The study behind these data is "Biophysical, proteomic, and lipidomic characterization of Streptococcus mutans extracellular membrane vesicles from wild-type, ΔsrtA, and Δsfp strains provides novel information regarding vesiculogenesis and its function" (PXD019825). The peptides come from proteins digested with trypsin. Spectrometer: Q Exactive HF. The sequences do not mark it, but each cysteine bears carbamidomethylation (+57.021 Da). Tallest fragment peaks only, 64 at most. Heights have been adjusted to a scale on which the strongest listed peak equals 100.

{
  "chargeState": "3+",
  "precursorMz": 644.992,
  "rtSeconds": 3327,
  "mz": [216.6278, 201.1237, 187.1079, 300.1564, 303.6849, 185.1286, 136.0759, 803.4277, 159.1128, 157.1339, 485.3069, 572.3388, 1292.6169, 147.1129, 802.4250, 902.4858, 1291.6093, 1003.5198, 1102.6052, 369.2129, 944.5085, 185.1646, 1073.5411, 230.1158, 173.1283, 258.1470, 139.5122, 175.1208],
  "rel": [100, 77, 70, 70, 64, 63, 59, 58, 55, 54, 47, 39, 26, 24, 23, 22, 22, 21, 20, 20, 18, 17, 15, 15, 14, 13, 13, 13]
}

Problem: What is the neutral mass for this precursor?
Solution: The expression (m/z − 1.00728) × 3 evaluates to 1931.954 Da.

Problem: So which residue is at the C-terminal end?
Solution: Residue: lysine (K).

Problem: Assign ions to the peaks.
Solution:
| m/z | ion |
|---|---|
| 147.1129 | y1 |
| 485.3069 | y4 |
| 572.3388 | y5 |
| 944.5085 | y8 |
| 1073.5411 | y9 |
| 1291.6093 | y11 |
| 185.1286 | b2 |
| 300.1564 | b3 |
| 258.1470 | y2-NH3 |
| 157.1339 | a2 |
| 1292.6169 | y11 13C |

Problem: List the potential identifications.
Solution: IADLTQSMEDEKSPLQK
P(correct): 99%

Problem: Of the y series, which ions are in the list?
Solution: y1, y4, y5, y8, y9 and y11.

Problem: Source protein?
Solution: Cation-transporting P-type ATPase (IGS65_000915, A0AAX1K2Q8), residues 228 to 244.